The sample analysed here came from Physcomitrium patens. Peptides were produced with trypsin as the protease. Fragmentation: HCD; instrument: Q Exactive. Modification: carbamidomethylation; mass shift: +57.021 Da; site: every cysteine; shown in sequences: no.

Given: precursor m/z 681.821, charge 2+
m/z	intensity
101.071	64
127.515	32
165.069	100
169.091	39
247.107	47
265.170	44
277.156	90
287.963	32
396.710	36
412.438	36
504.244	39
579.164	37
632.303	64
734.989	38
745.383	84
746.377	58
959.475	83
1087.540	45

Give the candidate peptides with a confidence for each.
M[+15.9949]QQDVLQAEER
Probability correct: 0.99

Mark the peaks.
y6 745.383; y8 959.475; y5 632.303; Imm-Q 101.071; y9 1087.540; y4 504.244

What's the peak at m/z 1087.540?
m/z 1087.540 is y9: the last 9 residues (QDVLQAEER), charge 1+.

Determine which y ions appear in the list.
y4, y5, y6, y8 and y9.